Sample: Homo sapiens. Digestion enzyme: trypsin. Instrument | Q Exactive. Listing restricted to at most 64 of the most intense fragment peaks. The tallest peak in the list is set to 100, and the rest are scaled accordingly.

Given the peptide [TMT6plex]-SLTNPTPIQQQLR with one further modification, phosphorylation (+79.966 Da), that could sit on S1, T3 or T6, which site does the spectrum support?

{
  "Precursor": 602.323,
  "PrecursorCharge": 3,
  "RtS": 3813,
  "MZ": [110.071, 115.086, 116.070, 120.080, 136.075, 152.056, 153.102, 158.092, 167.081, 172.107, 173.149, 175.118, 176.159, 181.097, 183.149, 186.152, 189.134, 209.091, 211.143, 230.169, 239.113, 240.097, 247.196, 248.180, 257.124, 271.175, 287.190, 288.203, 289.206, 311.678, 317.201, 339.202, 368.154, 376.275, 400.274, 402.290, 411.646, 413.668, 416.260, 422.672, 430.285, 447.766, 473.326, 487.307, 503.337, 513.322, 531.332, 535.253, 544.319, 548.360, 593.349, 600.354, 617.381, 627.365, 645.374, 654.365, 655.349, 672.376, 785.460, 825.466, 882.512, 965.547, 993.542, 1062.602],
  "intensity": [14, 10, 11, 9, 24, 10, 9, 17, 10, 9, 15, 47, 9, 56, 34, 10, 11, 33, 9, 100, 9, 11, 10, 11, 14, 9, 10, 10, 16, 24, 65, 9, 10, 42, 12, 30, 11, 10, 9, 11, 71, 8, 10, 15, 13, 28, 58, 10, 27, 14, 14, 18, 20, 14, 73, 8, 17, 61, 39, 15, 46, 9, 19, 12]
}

The evidence from b3 at 531.332 and b4 at 645.374 fits T6 and not T3. A fit to b1 at 317.201, b2 at 430.285 and b4 at 645.374 is obtained with T6 and not with S1. Modification site T6, peptide [TMT6plex]-SLTNPT[Phospho]PIQQQLR.

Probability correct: 99%
Peak identities: y1-NH3 = 158.092, y1 = 175.118, internal-PI-CO = 183.149, internal-PI = 211.143, cleaved tag = 230.169, internal-QQ = 257.124, y2-NH3 = 271.175, y2 = 288.203, a1 = 289.206, b1 = 317.201, internal-PIQ = 339.202, a2 = 402.290, y3 = 416.260, b2 = 430.285, a3 = 503.337, b3-H2O = 513.322, b3 = 531.332, y4 = 544.319, a4 = 617.381, b4-H2O = 627.365, b4 = 645.374, y5-NH3 = 655.349, y5 = 672.376, y6 = 785.460, b6-H3PO4 = 825.466, y7 = 882.512, y8-H3PO4 = 965.547, y9-H3PO4 = 1062.602